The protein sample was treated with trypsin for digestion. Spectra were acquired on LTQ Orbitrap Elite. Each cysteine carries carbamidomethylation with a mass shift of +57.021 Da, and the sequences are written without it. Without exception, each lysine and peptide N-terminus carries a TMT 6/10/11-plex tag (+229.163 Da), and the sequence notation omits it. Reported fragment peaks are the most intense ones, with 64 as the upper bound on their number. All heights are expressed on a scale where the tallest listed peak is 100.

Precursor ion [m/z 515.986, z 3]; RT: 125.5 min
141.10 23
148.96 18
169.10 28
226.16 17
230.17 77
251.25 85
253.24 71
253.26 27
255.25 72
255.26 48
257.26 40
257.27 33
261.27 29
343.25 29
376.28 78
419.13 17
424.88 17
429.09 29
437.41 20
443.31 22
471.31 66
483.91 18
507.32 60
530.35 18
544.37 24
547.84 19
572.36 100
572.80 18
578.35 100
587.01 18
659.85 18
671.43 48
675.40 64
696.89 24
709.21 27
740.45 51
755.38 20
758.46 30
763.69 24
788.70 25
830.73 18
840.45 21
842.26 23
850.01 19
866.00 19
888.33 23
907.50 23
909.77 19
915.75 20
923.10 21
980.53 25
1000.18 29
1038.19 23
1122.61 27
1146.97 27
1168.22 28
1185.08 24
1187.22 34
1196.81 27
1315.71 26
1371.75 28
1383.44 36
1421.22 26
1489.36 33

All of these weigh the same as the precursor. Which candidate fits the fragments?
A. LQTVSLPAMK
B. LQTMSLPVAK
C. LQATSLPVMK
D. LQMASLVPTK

Answer: A, LQTVSLPAMK. Matched b and y ions per candidate: 9 for A, 4 for B, 4 for C and 3 for D.

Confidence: 0.99
Fragment matches: {"230.17": "tag ion", "343.25": "b1", "376.28": "y1", "443.31": "a2", "471.31": "b2", "507.32": "y2", "544.37": "a3", "572.36": "b3", "578.35": "y3", "671.43": "b4", "675.40": "y4", "740.45": "b5-H2O", "758.46": "b5"}